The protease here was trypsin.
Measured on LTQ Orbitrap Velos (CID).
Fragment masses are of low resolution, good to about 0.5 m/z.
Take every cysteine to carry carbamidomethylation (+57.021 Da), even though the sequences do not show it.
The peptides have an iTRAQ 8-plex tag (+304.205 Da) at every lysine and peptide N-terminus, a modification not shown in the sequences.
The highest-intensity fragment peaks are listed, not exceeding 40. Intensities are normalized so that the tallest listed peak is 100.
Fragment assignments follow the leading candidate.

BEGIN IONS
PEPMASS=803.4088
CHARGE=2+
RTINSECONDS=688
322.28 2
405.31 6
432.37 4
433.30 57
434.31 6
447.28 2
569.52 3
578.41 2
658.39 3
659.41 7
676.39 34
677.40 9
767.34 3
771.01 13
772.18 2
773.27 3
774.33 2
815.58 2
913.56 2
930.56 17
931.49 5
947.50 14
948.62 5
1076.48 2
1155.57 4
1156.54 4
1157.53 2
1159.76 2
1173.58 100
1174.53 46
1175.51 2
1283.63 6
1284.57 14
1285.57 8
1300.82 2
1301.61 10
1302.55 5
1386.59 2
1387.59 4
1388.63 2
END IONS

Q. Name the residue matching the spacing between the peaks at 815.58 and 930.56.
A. The gap comes to 114.98. The residue that fits is aspartate (D), residue mass 115.03.

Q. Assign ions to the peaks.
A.
447.28,y4
676.39,y6
947.50,y9
1076.48,y10
1173.58,y11
433.30,b1
659.41,b3
815.58,b5
930.56,b6
1159.76,b8
658.39,y6-H2O
773.27,y7-H2O
1155.57,y11-H2O
1156.54,y11-NH3
578.41,y11-H2O(2+)
913.56,b6-NH3
405.31,a1
434.31,b1 iso1
677.40,y6 iso1
931.49,b6 iso1
948.62,y9 iso1
1157.53,y11-NH3 iso1
1174.53,y11 iso1

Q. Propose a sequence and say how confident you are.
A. QPEGVDTQGTNR [0.99]

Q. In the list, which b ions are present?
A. b1, b3, b5, b6 and b8.

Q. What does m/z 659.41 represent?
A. m/z 659.41 represents b3, namely the first 3 residues (QPE), charge 1+.

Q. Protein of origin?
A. [histone H3]-lysine(4) N-methyltransferase (Setd1a, A0A0G2K6T6, Rattus norvegicus), residues 1530 to 1541 (shared; other genes: 1).

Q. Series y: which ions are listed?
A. y4, y6, y9, y10 and y11.